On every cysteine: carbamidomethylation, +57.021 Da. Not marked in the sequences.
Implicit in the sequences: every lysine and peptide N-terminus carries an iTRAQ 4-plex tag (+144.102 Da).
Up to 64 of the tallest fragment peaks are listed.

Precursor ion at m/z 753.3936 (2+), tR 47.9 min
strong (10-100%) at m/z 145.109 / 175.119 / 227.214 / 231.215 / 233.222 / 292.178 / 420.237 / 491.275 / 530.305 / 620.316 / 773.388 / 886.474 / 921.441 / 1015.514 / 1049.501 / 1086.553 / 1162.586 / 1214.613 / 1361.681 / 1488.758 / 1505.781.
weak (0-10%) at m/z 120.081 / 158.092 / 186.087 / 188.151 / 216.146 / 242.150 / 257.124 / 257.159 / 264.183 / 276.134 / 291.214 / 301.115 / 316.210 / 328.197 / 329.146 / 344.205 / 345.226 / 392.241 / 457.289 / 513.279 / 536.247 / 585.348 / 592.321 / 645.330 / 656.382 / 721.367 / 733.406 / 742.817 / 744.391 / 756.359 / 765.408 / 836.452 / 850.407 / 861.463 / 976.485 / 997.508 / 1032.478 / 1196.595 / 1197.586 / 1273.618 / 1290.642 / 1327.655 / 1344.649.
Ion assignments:
F immonium: 120.081
tag ion: 145.109
y1-17: 158.092
y1: 175.119
int(GQ): 186.087
int(IQ): 242.150
int(GQA): 257.124
y2-17: 257.159
a1: 264.183
b1: 292.178
int(QDG): 301.115
y3-17: 328.197
int(QAE): 329.146
y3: 345.226
a2: 392.241
b2: 420.237
b3: 491.275
y5-17: 513.279
y5: 530.305
a4: 592.321
b4: 620.316
y6: 645.330
b5: 733.406
prec-18^2: 744.391
y7-17: 756.359
y7: 773.388
b6: 861.463
y8: 886.474
b7: 976.485
y9-18: 997.508
y9: 1015.514
y10: 1086.553
y11-18: 1196.595
y11-17: 1197.586
y11: 1214.613
prec: 1505.781
Match: FQAEIQDGQAVR
Assignment confidence: high
Elemental formula: C62[13C]3H104N19[15N]O21; Error: -2.0 ppm; Share of listed intensity explained: 59%; Cleavages seen: 9 of 11; Protein match: Probable nicotinate-nucleotide pyrophosphorylase [carboxylating] (nadC, A0AB74ESJ6); Location: 76-87; Order not shown by the fragments: G8-Q9, A10-V11

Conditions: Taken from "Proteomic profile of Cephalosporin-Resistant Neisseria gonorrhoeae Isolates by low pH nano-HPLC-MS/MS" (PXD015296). Source organism: Neisseria gonorrhoeae. Recorded for this sample: material: cells; medium: GC agar; time: 20 h growth; extract: whole-cell lysate, tryptic peptides; itraq channels: reference strain ATCC 49226 (114) and three cephalosporin-resistant clinical isolates (115, 116, 117). The proteins underwent trypsin digestion. The experiment used Q Exactive as its mass spectrometer.